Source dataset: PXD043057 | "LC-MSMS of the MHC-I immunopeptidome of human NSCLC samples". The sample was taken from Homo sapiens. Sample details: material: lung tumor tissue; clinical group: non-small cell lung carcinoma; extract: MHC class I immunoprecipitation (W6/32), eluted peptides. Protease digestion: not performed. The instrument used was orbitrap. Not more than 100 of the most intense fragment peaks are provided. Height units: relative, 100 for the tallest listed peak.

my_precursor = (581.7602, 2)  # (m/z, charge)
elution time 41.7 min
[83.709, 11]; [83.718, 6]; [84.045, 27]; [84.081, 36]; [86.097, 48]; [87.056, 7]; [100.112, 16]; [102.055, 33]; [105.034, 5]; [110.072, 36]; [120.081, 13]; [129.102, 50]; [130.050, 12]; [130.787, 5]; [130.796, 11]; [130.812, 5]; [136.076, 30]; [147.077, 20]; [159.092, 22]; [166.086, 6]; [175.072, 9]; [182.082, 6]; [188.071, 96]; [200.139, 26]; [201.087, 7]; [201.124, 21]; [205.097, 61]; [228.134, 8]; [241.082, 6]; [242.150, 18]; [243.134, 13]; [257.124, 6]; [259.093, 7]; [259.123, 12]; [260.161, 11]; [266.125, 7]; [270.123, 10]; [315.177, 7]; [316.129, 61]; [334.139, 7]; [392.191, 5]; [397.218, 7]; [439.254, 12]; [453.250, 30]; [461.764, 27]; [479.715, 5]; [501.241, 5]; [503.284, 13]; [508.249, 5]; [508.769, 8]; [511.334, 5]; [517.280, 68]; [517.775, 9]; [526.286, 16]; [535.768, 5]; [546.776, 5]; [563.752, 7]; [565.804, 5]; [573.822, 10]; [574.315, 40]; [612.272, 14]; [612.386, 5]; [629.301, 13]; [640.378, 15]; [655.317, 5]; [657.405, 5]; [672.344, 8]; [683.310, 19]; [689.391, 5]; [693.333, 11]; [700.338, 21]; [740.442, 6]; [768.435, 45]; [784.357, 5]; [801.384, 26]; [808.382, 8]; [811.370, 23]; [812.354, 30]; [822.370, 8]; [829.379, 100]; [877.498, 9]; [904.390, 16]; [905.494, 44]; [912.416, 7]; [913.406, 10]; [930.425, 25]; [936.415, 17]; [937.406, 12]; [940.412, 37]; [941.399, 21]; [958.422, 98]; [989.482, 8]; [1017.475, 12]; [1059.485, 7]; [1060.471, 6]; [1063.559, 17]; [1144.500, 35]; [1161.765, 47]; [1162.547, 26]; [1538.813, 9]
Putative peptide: QSREQAEEW
Est. probability: 0.99
Modifications: none
Error: +0.7 ppm
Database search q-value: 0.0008
Source protein: Actin filament-associated protein 1-like 1 (AFAP1L1, Q8TED9)
Taxon: Homo sapiens
Fragment matches: 84.045 is imm. E-H2O; 102.055 is imm. E; 159.092 is imm. W; 205.097 is y1+; 316.129 is y2-H2O+; 334.139 is y2+; 479.715 is b8++; 501.241 is b4+; 612.272 is b5-NH3+; 629.301 is b5+; 672.344 is a6+; 683.310 is b6-NH3+; 700.338 is b6+; 801.384 is a7+; 811.370 is b7-H2O+; 812.354 is b7-NH3+; 829.379 is b7+; 930.425 is a8+; 940.412 is b8-H2O+; 941.399 is b8-NH3+; 958.422 is b8+